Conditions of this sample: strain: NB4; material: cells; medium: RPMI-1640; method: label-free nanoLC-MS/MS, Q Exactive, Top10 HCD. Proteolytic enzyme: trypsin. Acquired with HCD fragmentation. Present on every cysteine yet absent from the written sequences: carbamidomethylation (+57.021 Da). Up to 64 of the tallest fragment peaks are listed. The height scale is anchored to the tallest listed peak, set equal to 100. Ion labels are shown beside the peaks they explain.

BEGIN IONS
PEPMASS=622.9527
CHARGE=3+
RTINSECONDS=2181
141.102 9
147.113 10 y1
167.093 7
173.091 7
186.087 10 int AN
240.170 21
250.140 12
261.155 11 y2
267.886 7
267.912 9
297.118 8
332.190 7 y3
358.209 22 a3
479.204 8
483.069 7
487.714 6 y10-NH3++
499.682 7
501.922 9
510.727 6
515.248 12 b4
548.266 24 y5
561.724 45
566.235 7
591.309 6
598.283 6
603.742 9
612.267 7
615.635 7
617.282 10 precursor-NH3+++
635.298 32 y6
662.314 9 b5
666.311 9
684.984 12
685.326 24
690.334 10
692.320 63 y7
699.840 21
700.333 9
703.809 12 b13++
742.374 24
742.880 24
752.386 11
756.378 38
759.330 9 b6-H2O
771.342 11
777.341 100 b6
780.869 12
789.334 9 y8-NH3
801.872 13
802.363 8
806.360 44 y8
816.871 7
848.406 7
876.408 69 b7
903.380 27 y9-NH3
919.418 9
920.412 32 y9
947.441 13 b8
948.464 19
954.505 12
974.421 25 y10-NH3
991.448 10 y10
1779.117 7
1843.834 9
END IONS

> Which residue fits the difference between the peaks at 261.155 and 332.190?
The observed gap, 71.035, agrees with the residue mass of alanine (A), 71.037.

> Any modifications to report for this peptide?
Yes. Modification entry: deamidation on Q14.

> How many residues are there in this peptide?
17 residues.

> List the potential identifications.
KQEEFDVANNGSSQ[+0.9840]ANK (almost certain, 98%)

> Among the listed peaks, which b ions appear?
b4, b5, b6, b7, b8 and b13.

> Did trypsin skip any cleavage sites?
1: after K1.